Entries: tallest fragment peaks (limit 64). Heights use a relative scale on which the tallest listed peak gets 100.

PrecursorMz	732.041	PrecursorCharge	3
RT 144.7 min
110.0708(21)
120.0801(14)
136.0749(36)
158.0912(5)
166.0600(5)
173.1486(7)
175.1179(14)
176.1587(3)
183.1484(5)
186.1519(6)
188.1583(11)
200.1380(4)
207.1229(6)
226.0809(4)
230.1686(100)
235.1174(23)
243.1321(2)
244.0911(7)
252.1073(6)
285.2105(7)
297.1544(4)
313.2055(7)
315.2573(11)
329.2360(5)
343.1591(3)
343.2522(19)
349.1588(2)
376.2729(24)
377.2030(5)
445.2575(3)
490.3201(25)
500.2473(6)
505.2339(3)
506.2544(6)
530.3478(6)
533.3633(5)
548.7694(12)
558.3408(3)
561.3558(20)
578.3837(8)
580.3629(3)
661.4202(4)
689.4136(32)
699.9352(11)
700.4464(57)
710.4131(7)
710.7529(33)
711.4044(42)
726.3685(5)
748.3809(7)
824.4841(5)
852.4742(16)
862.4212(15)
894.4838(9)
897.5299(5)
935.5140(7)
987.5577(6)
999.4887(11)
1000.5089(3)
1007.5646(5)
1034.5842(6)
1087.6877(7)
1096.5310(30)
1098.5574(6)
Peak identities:
imm(H): 110.0708
imm(F): 120.0801
imm(Y): 136.0749
y1-NH3: 158.0912
y1: 175.1179
whole tag: 230.1686
a1: 315.2573
b1: 343.2522
int. PHN: 349.1588
b2: 490.3201
y8^2: 500.2473
y4: 506.2544
a3: 533.3633
y9^2: 548.7694
b3: 561.3558
a4: 661.4202
b4: 689.4136
p-NH3^3: 726.3685
y6: 748.3809
a5: 824.4841
b5: 852.4742
y7: 862.4212
b6-CH4SO: 935.5140
y8: 999.4887
b7-CH4SO: 1034.5842
y9: 1096.5310
Ranked matches:
1) [TMT6plex]-IFAQYM[Oxidation]VPHNLETTER | confident, 99%
Chemical formula: C95[13C]4H153N24[15N]O29S; Monoisotopic mass: 2193.1091 Da; Precursor neutral mass: 2193.101 Da

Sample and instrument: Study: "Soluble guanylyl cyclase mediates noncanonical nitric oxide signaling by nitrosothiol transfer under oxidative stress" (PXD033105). Species listed for the study: Mus musculus and Rattus norvegicus. Proteins were subjected to digestion with trypsin. The instrument in this experiment was Q Exactive HF.